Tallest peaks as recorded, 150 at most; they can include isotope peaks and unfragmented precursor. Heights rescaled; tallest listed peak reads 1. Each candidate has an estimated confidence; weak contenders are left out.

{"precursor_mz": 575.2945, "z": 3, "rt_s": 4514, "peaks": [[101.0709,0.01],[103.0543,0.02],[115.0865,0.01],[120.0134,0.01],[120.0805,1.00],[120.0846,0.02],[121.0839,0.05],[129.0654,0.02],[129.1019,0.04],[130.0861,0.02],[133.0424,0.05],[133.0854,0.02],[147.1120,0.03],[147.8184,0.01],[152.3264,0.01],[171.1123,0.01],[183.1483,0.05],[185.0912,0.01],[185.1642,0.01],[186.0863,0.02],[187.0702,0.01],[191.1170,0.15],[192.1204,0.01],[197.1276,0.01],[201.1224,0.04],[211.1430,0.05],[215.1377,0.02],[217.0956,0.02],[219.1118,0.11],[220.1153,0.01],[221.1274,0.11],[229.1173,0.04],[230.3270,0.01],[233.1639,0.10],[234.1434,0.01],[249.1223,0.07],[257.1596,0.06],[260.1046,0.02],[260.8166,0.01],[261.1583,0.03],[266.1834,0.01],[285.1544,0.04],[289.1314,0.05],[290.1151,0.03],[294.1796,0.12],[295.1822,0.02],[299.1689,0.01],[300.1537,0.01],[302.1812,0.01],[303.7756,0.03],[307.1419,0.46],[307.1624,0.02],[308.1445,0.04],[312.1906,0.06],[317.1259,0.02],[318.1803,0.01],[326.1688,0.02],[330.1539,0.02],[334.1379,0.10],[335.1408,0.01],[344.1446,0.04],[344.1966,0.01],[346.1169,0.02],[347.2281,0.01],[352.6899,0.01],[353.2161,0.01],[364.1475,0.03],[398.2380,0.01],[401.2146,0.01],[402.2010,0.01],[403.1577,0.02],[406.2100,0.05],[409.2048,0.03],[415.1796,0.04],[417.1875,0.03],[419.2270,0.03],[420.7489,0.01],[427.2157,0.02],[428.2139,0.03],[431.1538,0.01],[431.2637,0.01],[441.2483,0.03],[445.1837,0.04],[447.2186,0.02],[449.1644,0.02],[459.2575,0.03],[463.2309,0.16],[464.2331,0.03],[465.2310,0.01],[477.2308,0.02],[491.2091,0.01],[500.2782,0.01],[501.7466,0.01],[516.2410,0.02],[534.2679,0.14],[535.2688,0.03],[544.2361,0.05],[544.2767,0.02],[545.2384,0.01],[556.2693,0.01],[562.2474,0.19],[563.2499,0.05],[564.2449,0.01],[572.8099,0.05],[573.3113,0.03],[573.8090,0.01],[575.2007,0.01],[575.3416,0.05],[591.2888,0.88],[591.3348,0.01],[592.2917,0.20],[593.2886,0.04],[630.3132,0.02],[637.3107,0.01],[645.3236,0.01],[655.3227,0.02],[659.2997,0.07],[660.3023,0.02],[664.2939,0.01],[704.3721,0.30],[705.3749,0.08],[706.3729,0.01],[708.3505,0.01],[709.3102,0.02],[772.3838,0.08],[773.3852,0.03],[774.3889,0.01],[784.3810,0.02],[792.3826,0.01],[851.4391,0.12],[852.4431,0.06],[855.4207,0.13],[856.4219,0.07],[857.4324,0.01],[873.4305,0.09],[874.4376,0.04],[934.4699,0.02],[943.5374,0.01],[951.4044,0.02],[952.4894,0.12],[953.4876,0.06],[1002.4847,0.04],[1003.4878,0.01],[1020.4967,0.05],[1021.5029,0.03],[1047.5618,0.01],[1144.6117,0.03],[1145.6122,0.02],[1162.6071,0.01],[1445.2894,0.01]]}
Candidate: FADLN[+0.9840]PLTFIGAGVC[+57.0215]K
Probability: 99%
Lower-ranked matches: nothing close
Elemental formula: C79H122N18O23S | Precursor mass error: -2.0 ppm | Intensity explained: 86% | Bond coverage: 14 of 15 | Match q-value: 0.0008 | From protein: Uncharacterized protein LOC116295620 isoform X3 (LOC116295620, A0A6P8HSK9)
Annotated peaks: [(101.0709, "internal-GA-CO"), (120.0805, "F immonium"), (121.0839, "F immonium iso1"), (129.0654, "internal-GA"), (129.1019, "y1-H2O"), (130.0861, "y1-NH3"), (133.0424, "C(cam) immonium"), (147.1120, "y1"), (171.1123, "internal-IG"), (183.1483, "internal-PL-CO"), (186.0863, "internal-GAG"), (187.0702, "internal-AD"), (191.1170, "a2"), (192.1204, "a2 iso1"), (197.1276, "internal-LT-H2O"), (201.1224, "internal-DL-CO"), (211.1430, "internal-PL"), (215.1377, "internal-LT"), (219.1118, "b2"), (220.1153, "b2 iso1"), (221.1274, "internal-TF-CO"), (229.1173, "internal-DL"), (233.1639, "internal-FI-CO"), (249.1223, "internal-TF"), (260.1046, "internal-VC[+57.0215]"), (261.1583, "internal-FI"), (285.1544, "internal-GAGV"), (289.1314, "y2-H2O"), (290.1151, "y2-NH3"), (294.1796, "internal-PLT-H2O"), (295.1822, "internal-PLT-H2O iso1"), (299.1689, "internal-IGAG"), (300.1537, "internal-ADL"), (307.1419, "y2"), (308.1445, "y2 iso1"), (312.1906, "internal-PLT"), (317.1259, "internal-GVC[+57.0215]"), (318.1803, "internal-FIG"), (326.1688, "internal-LN[+0.9840]P"), (334.1379, "b3"), (335.1408, "b3 iso1"), (344.1446, "internal-DLN[+0.9840]"), (352.6899, "y7++"), (406.2100, "y3"), (415.1796, "internal-ADLN[+0.9840]"), (419.2270, "a4"), (427.2157, "internal-N[+0.9840]PLT"), (447.2186, "b4"), (459.2575, "internal-PLTF"), (463.2309, "y4"), (464.2331, "y4 iso1"), (534.2679, "y5"), (535.2688, "y5 iso1"), (544.2361, "b5-H2O"), (545.2384, "b5-H2O iso1"), (562.2474, "b5"), (563.2499, "b5 iso1"), (572.8099, "y11-H2O++"), (573.3113, "y11-H2O++ iso1"), (573.8090, "y11-H2O++ iso2"), (591.2888, "y6"), (592.2917, "y6 iso1"), (659.2997, "b6"), (660.3023, "b6 iso1"), (704.3721, "y7"), (705.3749, "y7 iso1"), (706.3729, "y7 iso2"), (772.3838, "b7"), (773.3852, "b7 iso1"), (774.3889, "b7 iso2"), (851.4391, "y8"), (852.4431, "y8 iso1"), (855.4207, "b8-H2O"), (856.4219, "b8-H2O iso1"), (857.4324, "b8-H2O iso2"), (873.4305, "b8"), (874.4376, "b8 iso1"), (934.4699, "y9-H2O"), (952.4894, "y9"), (953.4876, "y9 iso1"), (1002.4847, "b9-H2O"), (1003.4878, "b9-H2O iso1"), (1020.4967, "b9"), (1021.5029, "b9 iso1"), (1047.5618, "y10-H2O"), (1144.6117, "y11-H2O"), (1145.6122, "y11-H2O iso1")]

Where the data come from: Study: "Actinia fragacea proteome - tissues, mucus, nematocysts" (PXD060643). Organism: Actinia fragacea. Sample conditions: extract: SDT buffer protein extract, trypsin digest. Enzymatic digestion was performed using trypsin. Instrument = Q Exactive HF; fragmentation = HCD.